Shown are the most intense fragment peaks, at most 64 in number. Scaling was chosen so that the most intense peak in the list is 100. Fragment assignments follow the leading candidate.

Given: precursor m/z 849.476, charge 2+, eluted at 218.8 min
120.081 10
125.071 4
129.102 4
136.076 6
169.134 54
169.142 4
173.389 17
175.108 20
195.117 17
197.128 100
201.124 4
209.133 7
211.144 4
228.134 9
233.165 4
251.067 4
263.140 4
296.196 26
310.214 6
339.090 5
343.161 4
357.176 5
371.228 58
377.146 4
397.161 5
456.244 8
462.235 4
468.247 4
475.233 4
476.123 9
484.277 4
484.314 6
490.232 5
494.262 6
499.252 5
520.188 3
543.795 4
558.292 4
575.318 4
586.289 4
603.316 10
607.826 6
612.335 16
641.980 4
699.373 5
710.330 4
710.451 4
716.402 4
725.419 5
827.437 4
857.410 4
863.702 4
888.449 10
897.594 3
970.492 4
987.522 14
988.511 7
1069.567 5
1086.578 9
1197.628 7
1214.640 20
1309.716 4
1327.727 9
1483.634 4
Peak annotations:
y2 +VG 175.108
y4 +PV 371.228
y5 +I 484.314
b4 490.232
b5 +I 603.316
b6 +L 716.402
b8 +GD 888.449
b9 +V 987.522
b10 +V 1086.578
b11 +Q 1214.640
b12 +I 1327.727
b5-NH3 586.289
b6-NH3 699.373
b9-NH3 970.492
b10-NH3 1069.567
b11-NH3 1197.628
b12-H2O 1309.716
a2 233.165
a4 462.235
a5 575.318
internal-PVV 296.196
internal-IPV 310.214
internal-DNI 343.161
internal-FDN 377.146
internal-DNIL 456.244
imm. F 120.081
Candidate: LFDNILGDVVQIPVVG
How sure: 50%
Competing matches: LFDNILGDVVQLPVVG - 50%
I/L variants: identical fragment masses.

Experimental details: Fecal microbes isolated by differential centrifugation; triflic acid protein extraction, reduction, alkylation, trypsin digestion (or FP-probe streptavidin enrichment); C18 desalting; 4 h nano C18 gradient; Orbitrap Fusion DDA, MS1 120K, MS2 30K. Conditions of this sample: organism: human gut microbiota; material: fecal microbes (stool). Digestion of the proteins employed trypsin. Fragmentation: HCD; instrument: Orbitrap Fusion.